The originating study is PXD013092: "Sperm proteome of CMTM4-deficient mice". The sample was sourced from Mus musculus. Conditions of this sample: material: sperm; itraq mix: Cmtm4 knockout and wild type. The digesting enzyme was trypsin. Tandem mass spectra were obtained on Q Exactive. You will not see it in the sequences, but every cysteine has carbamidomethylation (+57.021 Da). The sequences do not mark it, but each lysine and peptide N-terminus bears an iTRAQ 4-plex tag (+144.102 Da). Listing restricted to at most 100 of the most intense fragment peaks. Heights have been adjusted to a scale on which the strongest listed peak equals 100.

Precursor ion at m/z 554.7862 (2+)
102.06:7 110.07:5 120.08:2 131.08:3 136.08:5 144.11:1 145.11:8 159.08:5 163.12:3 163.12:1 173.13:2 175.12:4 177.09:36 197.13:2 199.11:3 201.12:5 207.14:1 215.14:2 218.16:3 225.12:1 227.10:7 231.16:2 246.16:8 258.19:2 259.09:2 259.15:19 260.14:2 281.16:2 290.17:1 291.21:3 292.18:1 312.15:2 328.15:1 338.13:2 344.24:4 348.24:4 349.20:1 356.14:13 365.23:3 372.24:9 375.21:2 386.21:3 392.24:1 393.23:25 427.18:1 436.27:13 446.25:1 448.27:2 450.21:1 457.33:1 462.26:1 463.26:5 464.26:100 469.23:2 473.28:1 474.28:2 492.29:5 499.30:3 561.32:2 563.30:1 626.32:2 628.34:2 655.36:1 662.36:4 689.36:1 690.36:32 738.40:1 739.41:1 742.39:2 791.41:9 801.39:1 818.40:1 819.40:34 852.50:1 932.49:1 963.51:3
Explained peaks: 177.09 -> y2 | 290.17 -> y3 | 246.16 -> b1 | 393.23 -> b2 | 464.26 -> b3 | 561.32 -> b4 | 690.36 -> b5 | 819.40 -> b6 | 932.49 -> b7 | 159.08 -> y2-H2O | 375.21 -> b2-H2O | 446.25 -> b3-H2O | 801.39 -> b6-H2O | 218.16 -> a1 | 365.23 -> a2 | 436.27 -> a3 | 662.36 -> a5 | 791.41 -> a6 | 173.13 -> int IS-CO | 199.11 -> int PE-CO | 201.12 -> int IS | 227.10 -> int PE | 259.09 -> int EE | 338.13 -> int PEE-H2O | 356.14 -> int PEE | 427.18 -> int APEE | 469.23 -> int PEEI | 102.06 -> immonium E | 120.08 -> immonium F | 145.11 -> intact tag
Best match: TFAPEEISA
Match probability: 0.99
Modifications: only the fixed ones
Intensity explained: 73%
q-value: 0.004
Protein: Endoplasmic reticulum chaperone BiP (Hspa5, P20029)
Protein positions: 140-148
Measured neutral mass: 1107.558 Da
Specificity: one end was not made by the enzyme